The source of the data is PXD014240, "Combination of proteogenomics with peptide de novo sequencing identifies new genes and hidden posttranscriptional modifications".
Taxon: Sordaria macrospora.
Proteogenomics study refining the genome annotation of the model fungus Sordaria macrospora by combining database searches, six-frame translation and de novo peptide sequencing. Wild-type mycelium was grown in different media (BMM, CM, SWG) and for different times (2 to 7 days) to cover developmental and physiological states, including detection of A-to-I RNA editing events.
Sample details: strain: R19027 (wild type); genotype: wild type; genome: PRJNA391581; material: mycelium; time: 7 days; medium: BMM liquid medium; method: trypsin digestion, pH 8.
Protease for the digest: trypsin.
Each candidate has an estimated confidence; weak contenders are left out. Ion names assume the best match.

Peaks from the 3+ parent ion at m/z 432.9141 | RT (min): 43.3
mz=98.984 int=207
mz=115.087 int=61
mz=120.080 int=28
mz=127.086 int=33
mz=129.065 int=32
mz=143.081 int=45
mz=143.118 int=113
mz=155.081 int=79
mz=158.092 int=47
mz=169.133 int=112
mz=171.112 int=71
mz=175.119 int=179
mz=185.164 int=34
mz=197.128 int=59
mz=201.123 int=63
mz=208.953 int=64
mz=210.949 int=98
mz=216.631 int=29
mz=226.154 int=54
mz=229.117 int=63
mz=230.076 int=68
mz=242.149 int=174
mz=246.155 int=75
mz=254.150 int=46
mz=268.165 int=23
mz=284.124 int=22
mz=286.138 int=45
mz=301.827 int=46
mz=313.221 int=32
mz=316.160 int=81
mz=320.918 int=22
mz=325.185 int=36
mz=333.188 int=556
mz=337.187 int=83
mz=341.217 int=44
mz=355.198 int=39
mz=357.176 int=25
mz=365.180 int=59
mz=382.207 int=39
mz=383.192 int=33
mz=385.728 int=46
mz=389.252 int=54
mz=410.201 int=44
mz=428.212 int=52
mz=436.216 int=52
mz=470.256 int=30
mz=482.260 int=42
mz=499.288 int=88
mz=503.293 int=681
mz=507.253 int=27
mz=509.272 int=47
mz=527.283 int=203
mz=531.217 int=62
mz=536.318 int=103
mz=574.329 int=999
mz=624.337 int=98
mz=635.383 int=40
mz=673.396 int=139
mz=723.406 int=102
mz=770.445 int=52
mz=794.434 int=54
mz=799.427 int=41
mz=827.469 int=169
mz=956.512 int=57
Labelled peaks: y6+ = 574.329, y5+ = 503.293, y3+ = 333.188, b6+ = 527.283, y1+ = 175.119, b3+ = 242.149, y9+ = 827.469, y7+ = 673.396, internal GI-CO = 143.118, internal PV-CO = 169.133, b8+ = 723.406, b7+ = 624.337, a6+ = 499.288, y3-NH3+ = 316.160, internal GP = 155.081, y2+ = 246.155, internal GI = 171.112, internal VE = 229.117, internal VE-CO = 201.123, internal AA-CO = 115.087, internal PV = 197.128, y10+ = 956.512, b9+ = 794.434, y8+ = 770.445, b6-H2O+ = 509.272, y1-NH3+ = 158.092, y8++ = 385.728, internal GPV = 254.150, internal AA = 143.081, internal VEG = 286.138, b4+ = 341.217, internal GPVA = 325.185, internal GP-CO = 127.086, internal VEGP = 383.192, a4+ = 313.221, b2+ = 129.065, b5+ = 470.256, y4++ = 216.631, internal PVA = 268.165, internal EGP = 284.124
Leading candidate: AGIVEGPVAAVSAR
Probability: 0.99
Molecular formula: C56H97N17O18
Calculated monoisotopic mass: 1295.7197 Da
Share of listed intensity explained: 78%
Backbone bonds with an ion: 12 of 13
Taxon: Sordaria macrospora
Order not fixed by the main ion series: A1-G2